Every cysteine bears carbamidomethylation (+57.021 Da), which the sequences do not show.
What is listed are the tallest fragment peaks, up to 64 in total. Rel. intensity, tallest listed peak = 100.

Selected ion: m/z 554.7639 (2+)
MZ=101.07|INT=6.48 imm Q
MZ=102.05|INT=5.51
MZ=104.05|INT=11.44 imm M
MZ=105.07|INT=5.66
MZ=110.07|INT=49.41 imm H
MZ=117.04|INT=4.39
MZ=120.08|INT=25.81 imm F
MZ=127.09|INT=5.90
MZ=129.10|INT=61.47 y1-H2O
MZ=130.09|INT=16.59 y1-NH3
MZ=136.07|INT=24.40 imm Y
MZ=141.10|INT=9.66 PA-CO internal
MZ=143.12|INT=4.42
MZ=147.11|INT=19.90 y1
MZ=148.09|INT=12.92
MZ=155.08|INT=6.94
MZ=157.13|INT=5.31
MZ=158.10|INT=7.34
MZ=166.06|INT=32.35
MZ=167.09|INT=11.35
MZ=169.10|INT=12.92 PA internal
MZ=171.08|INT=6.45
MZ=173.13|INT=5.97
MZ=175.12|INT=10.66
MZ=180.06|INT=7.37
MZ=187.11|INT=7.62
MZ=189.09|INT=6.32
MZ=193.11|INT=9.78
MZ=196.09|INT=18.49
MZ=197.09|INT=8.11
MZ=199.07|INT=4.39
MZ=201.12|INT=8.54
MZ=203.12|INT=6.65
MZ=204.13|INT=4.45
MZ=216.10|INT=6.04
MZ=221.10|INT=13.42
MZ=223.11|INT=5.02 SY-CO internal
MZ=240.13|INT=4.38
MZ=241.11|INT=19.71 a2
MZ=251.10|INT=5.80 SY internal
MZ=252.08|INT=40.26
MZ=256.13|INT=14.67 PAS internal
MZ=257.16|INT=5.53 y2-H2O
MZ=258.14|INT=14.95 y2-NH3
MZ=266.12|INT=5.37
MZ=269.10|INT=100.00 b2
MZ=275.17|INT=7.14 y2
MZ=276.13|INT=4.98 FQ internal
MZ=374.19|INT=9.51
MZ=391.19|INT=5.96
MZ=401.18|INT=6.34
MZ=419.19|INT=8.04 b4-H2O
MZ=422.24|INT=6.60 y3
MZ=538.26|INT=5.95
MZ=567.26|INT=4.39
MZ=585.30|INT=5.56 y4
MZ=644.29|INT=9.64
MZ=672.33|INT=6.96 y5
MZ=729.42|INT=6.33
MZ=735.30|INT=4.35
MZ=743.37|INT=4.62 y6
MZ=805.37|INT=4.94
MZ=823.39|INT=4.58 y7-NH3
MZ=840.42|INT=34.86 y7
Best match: MHPASYFQK
Confidence: 99%
Calculated monoisotopic mass: 1107.5172 Da | Error: -3.5 ppm | Share of listed intensity explained: 59% | Bonds covered: 7 of 8 | Precursor neutral mass: 1107.513 Da

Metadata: Digestion was done with trypsin. Fragmentation: HCD; instrument: Q Exactive.